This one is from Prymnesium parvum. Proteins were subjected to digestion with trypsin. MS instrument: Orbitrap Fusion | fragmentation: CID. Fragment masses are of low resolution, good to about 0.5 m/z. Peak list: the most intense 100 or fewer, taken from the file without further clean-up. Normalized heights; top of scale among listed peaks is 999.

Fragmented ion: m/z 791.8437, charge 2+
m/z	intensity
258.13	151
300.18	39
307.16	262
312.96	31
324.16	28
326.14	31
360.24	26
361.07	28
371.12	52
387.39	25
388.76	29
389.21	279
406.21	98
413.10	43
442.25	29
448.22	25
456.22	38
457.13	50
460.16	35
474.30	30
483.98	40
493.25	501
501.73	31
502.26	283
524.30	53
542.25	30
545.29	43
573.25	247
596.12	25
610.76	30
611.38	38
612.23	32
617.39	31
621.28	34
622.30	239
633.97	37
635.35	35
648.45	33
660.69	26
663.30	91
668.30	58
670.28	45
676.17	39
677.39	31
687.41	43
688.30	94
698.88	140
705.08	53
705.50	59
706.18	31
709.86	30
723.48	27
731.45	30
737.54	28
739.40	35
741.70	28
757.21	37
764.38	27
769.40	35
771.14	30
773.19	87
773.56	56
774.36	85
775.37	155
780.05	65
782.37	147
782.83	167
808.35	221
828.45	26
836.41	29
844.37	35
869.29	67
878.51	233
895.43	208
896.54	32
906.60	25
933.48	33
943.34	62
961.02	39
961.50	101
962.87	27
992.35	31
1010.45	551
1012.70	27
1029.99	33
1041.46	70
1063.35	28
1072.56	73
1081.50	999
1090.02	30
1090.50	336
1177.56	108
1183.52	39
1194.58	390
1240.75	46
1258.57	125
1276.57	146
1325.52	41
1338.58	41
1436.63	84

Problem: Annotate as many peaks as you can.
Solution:
* 307.16 = y(2)
* 406.21 = y(3)
* 493.25 = y(4)
* 622.30 = y(5)
* 808.35 = y(6)
* 895.43 = y(7)
* 448.22 = y(7)^2
* 1010.45 = y(8)
* 1081.50 = y(9)
* 1194.58 = y(10)
* 1325.52 = y(11)
* 663.30 = y(11)^2
* 698.88 = y(12)^2
* 258.13 = b(3)
* 389.21 = b(4)
* 502.26 = b(5)
* 573.25 = b(6)
* 688.30 = b(7)
* 775.37 = b(8)
* 961.50 = b(9)
* 1090.50 = b(10)
* 1276.57 = b(12)
* 1436.63 = b(13)
* 992.35 = y(8)-H2O
* 371.12 = b(4)-H2O
* 670.28 = b(7)-H2O
* 943.34 = b(9)-H2O
* 1072.56 = b(10)-H2O
* 1258.57 = b(12)-H2O
* 474.30 = a(5)
* 545.29 = a(6)
* 933.48 = a(9)
* 1177.56 = b(11) or y(10)-NH3
* 782.83 = precursor-H2O^2
* 896.54 = y(7) 13C

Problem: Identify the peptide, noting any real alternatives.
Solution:
  DAAMIADSWESVC(+57.02)K: 0.99

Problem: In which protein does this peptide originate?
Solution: Clathrin light chain (AB1Y20_006452, A0AB34IZU8), residues 187 to 200.

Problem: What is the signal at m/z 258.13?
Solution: The peak at m/z 258.13 comes from b(3), that is, the first 3 residues (DAA), charge 1+.

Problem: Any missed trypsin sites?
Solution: No, none.

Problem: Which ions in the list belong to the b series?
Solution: b3, b4, b5, b6, b7, b8, b9, b10, b12 and b13.